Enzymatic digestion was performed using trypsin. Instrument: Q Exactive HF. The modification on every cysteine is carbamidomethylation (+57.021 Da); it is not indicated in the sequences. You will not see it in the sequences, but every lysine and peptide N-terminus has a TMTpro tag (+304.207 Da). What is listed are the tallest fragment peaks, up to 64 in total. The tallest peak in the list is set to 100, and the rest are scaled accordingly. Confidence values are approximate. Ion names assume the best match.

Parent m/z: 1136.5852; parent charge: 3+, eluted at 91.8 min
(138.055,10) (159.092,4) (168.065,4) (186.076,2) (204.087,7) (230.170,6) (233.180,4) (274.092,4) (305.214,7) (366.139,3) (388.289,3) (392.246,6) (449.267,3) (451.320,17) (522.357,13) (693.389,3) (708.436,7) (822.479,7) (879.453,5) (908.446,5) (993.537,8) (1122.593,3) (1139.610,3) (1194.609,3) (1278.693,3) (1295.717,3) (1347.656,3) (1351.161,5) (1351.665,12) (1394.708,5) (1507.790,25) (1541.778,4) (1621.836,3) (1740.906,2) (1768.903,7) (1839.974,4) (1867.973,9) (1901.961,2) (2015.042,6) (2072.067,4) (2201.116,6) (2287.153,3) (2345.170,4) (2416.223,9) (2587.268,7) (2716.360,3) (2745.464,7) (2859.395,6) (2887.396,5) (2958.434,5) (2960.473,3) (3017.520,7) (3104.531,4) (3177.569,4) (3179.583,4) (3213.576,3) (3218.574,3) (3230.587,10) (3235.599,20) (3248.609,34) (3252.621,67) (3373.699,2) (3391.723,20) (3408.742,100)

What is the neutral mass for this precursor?
Taking the proton mass 1.00728 off the m/z and then multiplying by 3 gives 3406.734 Da.

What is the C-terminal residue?
That is lysine (K).

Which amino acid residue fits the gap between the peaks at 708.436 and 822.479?
The gap comes to 114.043. The residue that fits is asparagine (N), residue mass 114.043.

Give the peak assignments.
mz,ion
451.320,y1 +K
522.357,y2 +A
708.436,y3 +W
822.479,y4 +N
993.537,y6 +GN
2416.223,y19
392.246,b1 +S
449.267,b2 +G
693.389,b4 +PF
879.453,b6 +GQ[Deamidated]
1139.610,b8 +IF
1295.717,b9 +R
1507.790,b11 +PD
1621.836,b12 +N
1768.903,b13 +F
1867.973,b14 +V
2015.042,b15 +F
2072.067,b16 +G
2287.153,b18 +QS
1122.593,b8-NH3
1278.693,b9-NH3
1740.906,a13
1839.974,a14
159.092,immonium W
305.214,tag ion

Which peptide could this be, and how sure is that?
SGPFGQ[Deamidated]IFRPDNFVFGQSGAGNNWAK
Posterior probability: 0.95

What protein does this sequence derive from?
Tubulin beta-4B chain (Tubb4b, Q6P9T8), residues 78 to 103 (not unique: other genes encoding it, 6).